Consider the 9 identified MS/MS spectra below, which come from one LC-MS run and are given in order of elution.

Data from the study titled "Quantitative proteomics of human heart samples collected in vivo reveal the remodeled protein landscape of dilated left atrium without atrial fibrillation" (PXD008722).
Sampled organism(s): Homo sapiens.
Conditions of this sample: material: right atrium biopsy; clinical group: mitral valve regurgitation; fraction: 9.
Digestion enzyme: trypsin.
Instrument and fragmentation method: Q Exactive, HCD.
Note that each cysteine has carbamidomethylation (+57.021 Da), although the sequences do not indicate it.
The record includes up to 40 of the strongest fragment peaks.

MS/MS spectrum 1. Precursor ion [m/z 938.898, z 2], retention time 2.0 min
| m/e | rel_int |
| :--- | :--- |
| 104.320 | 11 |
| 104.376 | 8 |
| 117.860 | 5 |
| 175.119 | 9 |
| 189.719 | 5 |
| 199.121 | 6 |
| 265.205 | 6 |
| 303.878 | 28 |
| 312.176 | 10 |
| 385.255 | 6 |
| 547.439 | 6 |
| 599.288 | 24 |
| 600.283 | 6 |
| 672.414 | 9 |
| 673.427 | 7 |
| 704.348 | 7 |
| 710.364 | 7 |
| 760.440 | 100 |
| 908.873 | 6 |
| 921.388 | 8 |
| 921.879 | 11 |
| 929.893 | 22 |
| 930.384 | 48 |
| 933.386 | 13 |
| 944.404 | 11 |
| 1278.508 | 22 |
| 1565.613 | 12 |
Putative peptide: GHRGHGSEDTEDSAEHR
Conf.: probable, 90%
Could also be: none
Intensity explained: 41%; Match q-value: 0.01
What each peak is: 175.12 y_1 +R, 312.18 y_2 +H, 599.29 y_5 +SAE, 944.40 y_8 +TED, 933.39 b_9, 1278.51 b_12 +TED, 1565.61 b_15 +SAE, 929.89 precursor-H2O++, 930.38 precursor-NH3++

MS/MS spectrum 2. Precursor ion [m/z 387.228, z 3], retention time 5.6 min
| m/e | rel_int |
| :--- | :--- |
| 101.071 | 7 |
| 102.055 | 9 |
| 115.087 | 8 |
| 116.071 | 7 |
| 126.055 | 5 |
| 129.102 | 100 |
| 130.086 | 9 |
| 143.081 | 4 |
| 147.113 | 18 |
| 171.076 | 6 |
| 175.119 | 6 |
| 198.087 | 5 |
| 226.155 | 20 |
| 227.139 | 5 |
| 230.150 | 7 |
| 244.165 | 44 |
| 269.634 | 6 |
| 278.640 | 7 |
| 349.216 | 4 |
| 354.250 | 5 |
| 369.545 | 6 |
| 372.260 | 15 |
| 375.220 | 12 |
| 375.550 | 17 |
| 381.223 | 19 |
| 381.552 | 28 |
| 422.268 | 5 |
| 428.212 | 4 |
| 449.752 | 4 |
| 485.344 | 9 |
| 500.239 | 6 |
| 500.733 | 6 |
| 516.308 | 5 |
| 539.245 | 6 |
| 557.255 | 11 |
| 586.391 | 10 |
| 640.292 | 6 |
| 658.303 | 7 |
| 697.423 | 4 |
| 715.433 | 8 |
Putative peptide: QSTKETLKPK
Conf.: confident, 99%
Could also be: none
Intensity explained: 78%; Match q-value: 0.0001
What each peak is: 147.11 y_1 +K, 244.17 y_2 +P, 372.26 y_3 +K, 485.34 y_4 +L, 586.39 y_5 +T, 715.43 y_6 +E, 422.27 y_7++ +K, 516.31 y_9++ +ST, 129.10 y_1-H2O, 130.09 y_1-NH3, 226.16 y_2-H2O, 227.14 y_2-NH3, 354.25 y_3-H2O, 697.42 y_6-H2O, 349.22 y_6-H2O++, 198.09 b_2-H2O, 428.21 b_4-NH3, 557.26 b_5-NH3, 278.64 b_5-H2O++, 658.30 b_6-NH3, 449.75 b_8-H2O++, 101.07 a_1, 381.22 precursor-H2O+++, 381.55 precursor-NH3+++, 230.15 int TK, 102.06 imm E

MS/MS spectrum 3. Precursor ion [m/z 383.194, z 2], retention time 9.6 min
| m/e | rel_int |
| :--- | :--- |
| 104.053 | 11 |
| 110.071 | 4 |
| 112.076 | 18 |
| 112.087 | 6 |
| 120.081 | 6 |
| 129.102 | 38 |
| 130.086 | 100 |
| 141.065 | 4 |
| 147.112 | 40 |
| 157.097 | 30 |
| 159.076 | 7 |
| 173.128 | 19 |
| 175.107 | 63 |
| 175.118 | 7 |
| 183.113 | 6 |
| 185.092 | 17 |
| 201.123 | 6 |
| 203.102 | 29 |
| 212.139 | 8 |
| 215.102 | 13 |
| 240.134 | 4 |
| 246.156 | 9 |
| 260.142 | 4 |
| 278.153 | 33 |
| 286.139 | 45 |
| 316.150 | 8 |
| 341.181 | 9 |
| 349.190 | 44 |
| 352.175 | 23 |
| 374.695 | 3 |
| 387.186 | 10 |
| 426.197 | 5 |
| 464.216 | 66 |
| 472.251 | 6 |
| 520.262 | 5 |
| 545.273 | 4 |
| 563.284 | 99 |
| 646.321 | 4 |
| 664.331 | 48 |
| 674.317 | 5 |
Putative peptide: TTVDAMK
Conf.: confident, 99%
Could also be: none
Intensity explained: 82%; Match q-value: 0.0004
What each peak is: 147.11 y_1 +K, 278.15 y_2 +M, 349.19 y_3 +A, 464.22 y_4 +D, 563.28 y_5 +V, 664.33 y_6 +T, 203.10 b_2 +TT, 129.10 y_1-H2O, 130.09 y_1-NH3, 260.14 y_2-H2O, 545.27 y_5-H2O, 646.32 y_6-H2O, 185.09 b_2-H2O, 175.11 a_2, 173.13 int TV-CO, 183.11 int TV-H2O, 201.12 int TV, 215.10 int VD, 286.14 int VDA, 316.15 int TVD, 387.19 int TVDA, 104.05 imm M

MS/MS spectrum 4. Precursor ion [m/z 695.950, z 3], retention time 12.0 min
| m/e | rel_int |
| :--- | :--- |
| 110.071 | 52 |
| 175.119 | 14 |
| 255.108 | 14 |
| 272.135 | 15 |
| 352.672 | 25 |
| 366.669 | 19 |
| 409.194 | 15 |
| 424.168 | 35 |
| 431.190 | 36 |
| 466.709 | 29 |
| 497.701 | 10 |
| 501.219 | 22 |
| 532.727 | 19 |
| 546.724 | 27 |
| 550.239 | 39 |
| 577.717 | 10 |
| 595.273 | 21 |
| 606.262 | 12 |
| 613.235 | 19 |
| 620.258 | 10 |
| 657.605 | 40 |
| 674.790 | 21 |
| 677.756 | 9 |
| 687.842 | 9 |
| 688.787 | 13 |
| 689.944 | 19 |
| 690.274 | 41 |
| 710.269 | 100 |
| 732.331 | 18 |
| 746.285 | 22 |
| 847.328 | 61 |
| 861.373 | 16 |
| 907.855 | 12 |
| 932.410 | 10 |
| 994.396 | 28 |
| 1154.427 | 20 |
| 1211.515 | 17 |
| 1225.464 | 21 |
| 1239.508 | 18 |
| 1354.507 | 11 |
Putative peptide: DRHWHEACFHCSQCR
Conf.: confident, 99%
Could also be: none
Intensity explained: 89%; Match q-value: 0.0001
What each peak is: 175.12 y_1 +R, 550.24 y_4 +SQC, 710.27 y_5 +C, 847.33 y_6 +H, 424.17 y_6++, 994.40 y_7 +F, 497.70 y_7++, 1154.43 y_8 +C, 577.72 y_8++, 1225.46 y_9 +A, 613.24 y_9++, 1354.51 y_10 +E, 677.76 y_10++, 746.29 y_11++ +H, 907.86 y_13++ +HW, 657.61 y_14+++ +R, 272.14 b_2 +DR, 409.19 b_3 +H, 595.27 b_4 +W, 732.33 b_5 +H, 366.67 b_5++, 861.37 b_6 +E, 431.19 b_6++, 932.41 b_7 +A, 466.71 b_7++, 546.72 b_8++ +C, 1239.51 b_9 +F, 620.26 b_9++, 688.79 b_10++ +H, 255.11 b_2-NH3, 1211.52 a_9, 689.94 precursor-H2O+++, 690.27 precursor-NH3+++, 110.07 imm H

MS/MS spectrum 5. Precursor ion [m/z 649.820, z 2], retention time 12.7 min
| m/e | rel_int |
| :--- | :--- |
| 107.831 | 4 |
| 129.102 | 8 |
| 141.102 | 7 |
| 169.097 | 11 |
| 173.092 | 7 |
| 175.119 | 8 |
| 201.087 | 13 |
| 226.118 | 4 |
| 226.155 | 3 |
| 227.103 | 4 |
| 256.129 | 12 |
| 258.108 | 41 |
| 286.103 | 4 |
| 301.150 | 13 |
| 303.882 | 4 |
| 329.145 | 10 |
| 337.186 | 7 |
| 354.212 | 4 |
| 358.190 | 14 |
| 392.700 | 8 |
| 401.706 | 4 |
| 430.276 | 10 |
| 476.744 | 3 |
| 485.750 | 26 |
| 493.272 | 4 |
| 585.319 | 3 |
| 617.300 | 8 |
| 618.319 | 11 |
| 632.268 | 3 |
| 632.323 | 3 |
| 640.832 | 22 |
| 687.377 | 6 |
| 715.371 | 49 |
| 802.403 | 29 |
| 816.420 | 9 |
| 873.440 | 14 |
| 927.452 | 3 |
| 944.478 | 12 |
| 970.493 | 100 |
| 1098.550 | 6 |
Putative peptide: AEGAPASPPSTGTR
Conf.: confident, 99%
Could also be: none
Intensity explained: 76%; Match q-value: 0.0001
What each peak is: 175.12 y_1 +R, 618.32 y_6, 715.37 y_7 +P, 358.19 y_7++, 802.40 y_8 +S, 401.71 y_8++, 873.44 y_9 +A, 970.49 y_10 +P, 485.75 y_10++, 1098.55 y_12 +GA, 201.09 b_2 +AE, 258.11 b_3 +G, 329.15 b_4 +A, 392.70 y_8-H2O++, 476.74 y_10-H2O++, 173.09 a_2, 301.15 a_4, 141.10 int AP-CO, 169.10 int AP, 226.12 int GAP, 256.13 int PAS

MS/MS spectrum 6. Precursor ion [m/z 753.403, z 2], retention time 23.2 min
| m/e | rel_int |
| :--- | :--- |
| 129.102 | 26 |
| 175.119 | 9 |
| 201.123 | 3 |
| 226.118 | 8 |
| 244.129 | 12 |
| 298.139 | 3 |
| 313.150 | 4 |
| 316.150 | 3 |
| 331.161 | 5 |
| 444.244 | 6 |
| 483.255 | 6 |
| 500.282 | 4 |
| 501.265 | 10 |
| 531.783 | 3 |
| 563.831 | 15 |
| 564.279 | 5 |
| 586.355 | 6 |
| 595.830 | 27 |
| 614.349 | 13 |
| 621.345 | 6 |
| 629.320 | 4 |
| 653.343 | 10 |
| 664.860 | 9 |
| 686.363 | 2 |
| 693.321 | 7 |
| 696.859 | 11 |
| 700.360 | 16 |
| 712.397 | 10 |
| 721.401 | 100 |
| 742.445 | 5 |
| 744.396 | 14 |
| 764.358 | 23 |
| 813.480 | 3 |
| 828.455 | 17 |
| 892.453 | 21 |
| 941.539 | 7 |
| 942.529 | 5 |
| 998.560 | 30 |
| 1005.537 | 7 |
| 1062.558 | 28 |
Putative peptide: LSDKGLKAELM(ox)ER
Conf.: confident, 99%
Could also be: none
Intensity explained: 91%; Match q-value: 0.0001
What each peak is: 175.12 y_1 +R, 564.28 y_4 +LM(ox)E, 693.32 y_5 +E, 764.36 y_6 +A, 892.45 y_7 +K, 1005.54 y_8 +L, 1062.56 y_9 +G, 531.78 y_9++, 595.83 y_10++ +K, 653.34 y_11++ +D, 696.86 y_12++ +S, 201.12 b_2 +LS, 316.15 b_3 +D, 444.24 b_4 +K, 501.27 b_5 +G, 614.35 b_6 +L, 742.45 b_7 +K, 813.48 b_8 +A, 942.53 b_9 +E, 500.28 y_4-CH4SO, 629.32 y_5-CH4SO, 700.36 y_6-CH4SO, 828.46 y_7-CH4SO, 941.54 y_8-CH4SO, 998.56 y_9-CH4SO, 563.83 y_10-CH4SO++, 621.35 y_11-CH4SO++, 664.86 y_12-CH4SO++, 298.14 b_3-H2O, 483.26 b_5-H2O, 586.36 a_6, 721.40 precursor-CH4SO++, 744.40 precursor-H2O++, 244.13 int DK, 313.15 int SDK-H2O, 331.16 int SDK

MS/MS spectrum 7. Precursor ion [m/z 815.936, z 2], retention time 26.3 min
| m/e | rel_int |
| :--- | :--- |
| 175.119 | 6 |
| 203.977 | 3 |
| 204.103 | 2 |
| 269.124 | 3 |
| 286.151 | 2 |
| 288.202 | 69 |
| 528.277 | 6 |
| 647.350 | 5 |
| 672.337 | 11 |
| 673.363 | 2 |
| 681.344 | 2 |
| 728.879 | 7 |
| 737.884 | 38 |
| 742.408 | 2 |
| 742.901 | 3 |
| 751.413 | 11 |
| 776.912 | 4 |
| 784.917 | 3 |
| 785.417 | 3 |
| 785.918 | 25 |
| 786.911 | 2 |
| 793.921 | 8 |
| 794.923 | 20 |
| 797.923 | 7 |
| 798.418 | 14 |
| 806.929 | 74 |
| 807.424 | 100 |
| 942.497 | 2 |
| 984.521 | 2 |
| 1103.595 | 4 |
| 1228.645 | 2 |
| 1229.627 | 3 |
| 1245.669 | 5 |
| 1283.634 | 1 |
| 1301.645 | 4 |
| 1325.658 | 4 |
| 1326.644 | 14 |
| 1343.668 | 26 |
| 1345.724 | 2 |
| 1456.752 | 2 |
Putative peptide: ERLEAQTRPFDIR
Conf.: confident, 99%
Could also be: none
Intensity explained: 71%; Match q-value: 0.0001
What each peak is: 175.12 y_1 +R, 288.20 y_2 +I, 647.35 y_5 +PFD, 1103.60 y_9, 1345.72 y_11 +LE, 673.36 y_11++, 751.41 y_12++ +R, 286.15 b_2 +ER, 528.28 b_4 +LE, 984.52 b_8, 1228.65 b_10 +PF, 1343.67 b_11 +D, 672.34 b_11++, 1456.75 b_12 +I, 728.88 b_12++, 742.41 y_12-H2O++, 742.90 y_12-NH3++, 269.12 b_2-NH3, 1325.66 b_11-H2O, 1326.64 b_11-NH3, 806.93 precursor-H2O++, 807.42 precursor-NH3++

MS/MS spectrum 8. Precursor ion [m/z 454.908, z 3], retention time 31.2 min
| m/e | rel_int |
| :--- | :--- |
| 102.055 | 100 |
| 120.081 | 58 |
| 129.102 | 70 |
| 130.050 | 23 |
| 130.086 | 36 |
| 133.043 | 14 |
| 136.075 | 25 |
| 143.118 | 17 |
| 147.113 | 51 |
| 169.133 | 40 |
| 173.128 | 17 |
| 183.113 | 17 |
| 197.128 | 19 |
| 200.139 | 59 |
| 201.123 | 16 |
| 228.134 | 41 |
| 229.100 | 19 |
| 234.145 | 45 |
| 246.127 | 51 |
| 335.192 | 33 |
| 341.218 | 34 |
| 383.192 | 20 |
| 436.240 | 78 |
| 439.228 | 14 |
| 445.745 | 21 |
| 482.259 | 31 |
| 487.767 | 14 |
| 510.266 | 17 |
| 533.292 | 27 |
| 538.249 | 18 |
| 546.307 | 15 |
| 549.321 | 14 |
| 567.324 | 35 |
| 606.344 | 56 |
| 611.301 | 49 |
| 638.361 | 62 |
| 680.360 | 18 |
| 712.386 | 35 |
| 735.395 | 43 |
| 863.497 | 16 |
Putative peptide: NLLASEEGITTSK
Conf.: confident, 99%
Could also be: none
Intensity explained: 51%; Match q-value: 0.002
What each peak is: 147.11 y_1 +K, 234.15 y_2 +S, 335.19 y_3 +T, 436.24 y_4 +T, 549.32 y_5 +I, 606.34 y_6 +G, 228.13 b_2 +NL, 341.22 b_3 +L, 129.10 y_1-H2O, 130.09 y_1-NH3, 482.26 b_5-NH3, 611.30 b_6-NH3, 200.14 a_2, 102.06 imm E

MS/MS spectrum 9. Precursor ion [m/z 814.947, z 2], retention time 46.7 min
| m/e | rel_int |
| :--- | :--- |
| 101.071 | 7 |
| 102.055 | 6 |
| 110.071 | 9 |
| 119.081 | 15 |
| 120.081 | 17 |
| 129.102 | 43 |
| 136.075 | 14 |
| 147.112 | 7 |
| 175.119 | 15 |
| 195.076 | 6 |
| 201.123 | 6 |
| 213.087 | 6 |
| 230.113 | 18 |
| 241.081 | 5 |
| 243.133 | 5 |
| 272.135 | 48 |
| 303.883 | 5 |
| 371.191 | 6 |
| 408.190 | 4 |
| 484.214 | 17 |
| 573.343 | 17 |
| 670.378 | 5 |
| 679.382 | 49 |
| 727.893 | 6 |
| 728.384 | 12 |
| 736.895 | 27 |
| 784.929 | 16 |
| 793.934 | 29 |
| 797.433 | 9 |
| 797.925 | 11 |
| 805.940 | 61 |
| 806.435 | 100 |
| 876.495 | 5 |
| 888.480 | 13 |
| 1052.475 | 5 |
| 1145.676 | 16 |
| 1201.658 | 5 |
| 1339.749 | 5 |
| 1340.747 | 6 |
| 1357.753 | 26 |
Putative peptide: RDPDLRGELAFLAR
Conf.: probable, 90%
Could also be: none
Intensity explained: 67%; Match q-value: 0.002
What each peak is: 175.12 y_1 +R, 876.50 y_8, 1145.68 y_10 +LR, 573.34 y_10++, 1357.75 y_12 +PD, 679.38 y_12++, 736.90 y_13++ +D, 272.14 b_2 +RD, 484.21 b_4 +PD, 727.89 b_13++, 1339.75 y_12-H2O, 670.38 y_12-H2O++, 728.38 y_13-NH3++, 805.94 precursor-H2O++, 806.44 precursor-NH3++, 213.09 int DP, 243.13 int EL, 371.19 int GELA, 102.06 imm E, 120.08 imm F, 1340.75 y_12-H2O isotope